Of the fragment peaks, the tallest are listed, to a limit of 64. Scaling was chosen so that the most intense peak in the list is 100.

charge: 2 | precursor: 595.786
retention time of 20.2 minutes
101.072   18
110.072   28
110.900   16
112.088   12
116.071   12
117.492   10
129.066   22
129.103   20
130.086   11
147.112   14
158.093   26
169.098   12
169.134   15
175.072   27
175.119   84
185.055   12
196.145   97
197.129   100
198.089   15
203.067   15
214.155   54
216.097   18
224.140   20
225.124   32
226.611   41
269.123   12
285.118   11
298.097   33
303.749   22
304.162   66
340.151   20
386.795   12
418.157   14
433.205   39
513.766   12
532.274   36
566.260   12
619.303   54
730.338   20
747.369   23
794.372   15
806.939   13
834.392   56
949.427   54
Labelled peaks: y1 = 175.119; y2 = 304.162; y7 = 834.392; a2 = 214.155; y8 = 949.427; y5 = 619.303; y3 = 433.205; y4 = 532.274; b2-NH3 = 225.124; internal-DS-CO = 175.072; y1-NH3 = 158.093; y6 = 747.369; b2-H2O = 224.140; b3-NH3 = 340.151; y6-NH3 = 730.338; a1 = 101.072; internal-SQ = 216.097; internal-DS = 203.067; internal-SQ-H2O = 198.089; internal-DSQS = 418.157; imm R-NH3 = 112.088; internal-DS-H2O = 185.055
Sequences that fit:
#1 QLDSQSVEER, secure, 99%
PTMs: none; Theoretical neutral mass: 1189.5575 Da; Share of listed intensity explained: 57%; Backbone bonds with an ion: 8 of 9; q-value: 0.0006; From protein: LD24471p (LD24471, O77477); Species: Drosophila melanogaster; Precursor neutral mass: 1189.557 Da

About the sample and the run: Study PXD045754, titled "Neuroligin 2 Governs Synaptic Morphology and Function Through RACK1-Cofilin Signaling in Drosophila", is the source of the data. The material is from Drosophila melanogaster. Conditions of this sample: extract: affinity pull-down. The protease used was trypsin. Data were collected with HCD fragmentation on Q Exactive.